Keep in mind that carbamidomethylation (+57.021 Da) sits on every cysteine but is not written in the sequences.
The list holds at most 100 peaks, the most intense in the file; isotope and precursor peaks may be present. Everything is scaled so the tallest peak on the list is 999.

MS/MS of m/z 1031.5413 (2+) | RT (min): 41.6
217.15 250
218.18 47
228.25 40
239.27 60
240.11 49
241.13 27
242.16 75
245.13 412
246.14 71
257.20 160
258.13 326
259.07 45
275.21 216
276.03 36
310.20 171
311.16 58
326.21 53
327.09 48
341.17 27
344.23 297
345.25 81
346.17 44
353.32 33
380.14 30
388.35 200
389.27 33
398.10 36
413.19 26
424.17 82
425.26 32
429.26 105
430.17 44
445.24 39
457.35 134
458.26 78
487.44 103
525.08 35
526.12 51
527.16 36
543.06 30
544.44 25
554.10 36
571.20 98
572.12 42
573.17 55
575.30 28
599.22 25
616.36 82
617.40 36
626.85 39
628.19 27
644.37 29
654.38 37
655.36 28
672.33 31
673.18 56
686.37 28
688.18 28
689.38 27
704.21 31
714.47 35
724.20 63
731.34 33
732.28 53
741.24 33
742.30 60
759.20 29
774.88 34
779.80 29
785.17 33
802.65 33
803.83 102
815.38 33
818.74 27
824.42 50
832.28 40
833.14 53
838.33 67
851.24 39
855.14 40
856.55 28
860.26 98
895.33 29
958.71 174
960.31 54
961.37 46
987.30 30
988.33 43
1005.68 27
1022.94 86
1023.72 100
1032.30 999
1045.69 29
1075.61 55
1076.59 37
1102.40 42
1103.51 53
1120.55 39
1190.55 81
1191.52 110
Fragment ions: y2 +QK = 275.21, y3 +I = 388.35, y4 +V = 487.44, y5 +E = 616.36, y6 +D = 731.34, y9 +DKT = 1075.61, y10 +D = 1190.55, b2 +FP = 245.13, b3 +V = 344.23, b4 +L = 457.35, b6 +NT = 672.33, y2-H2O = 257.20, y2-NH3 = 258.13, y7-NH3 = 815.38, b3-H2O = 326.21, b6-H2O = 654.38, a2 = 217.15, a4 = 429.26, a6 = 644.37, y3 isotope = 389.27, y5 isotope = 617.40, y9 isotope = 1076.59
Putative peptide: FPVLNTSIDDKTDEVIQK, near certain, 99%
PTMs: none
Chemical formula: C91H148N22O32
Calculated mass: 2061.0630 Da
Precursor mass error: +2.4 ppm
Intensity explained: 36%
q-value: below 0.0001
Source protein: Dihydrolipoyllysine-residue acetyltransferase component of pyruvate dehydrogenase complex (pdhC, P21883)
Residues: 284-301
Organism: Bacillus subtilis
Precursor neutral mass: 2061.068 Da
Order taken from the database: F1-P2, N5-T6, S7-I8, D10-T12, Q17-K18

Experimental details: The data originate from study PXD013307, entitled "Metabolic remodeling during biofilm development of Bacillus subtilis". Source organism: Bacillus subtilis subsp. subtilis NCIB 3610 = ATCC 6051 = DSM 10. Recorded for this sample: strain: NCIB 3610; material: pellicle biofilm cells; time: 32 h. Peptides were produced with trypsin as the protease. Acquired with HCD fragmentation. Fragment tolerance: 0.5 m/z.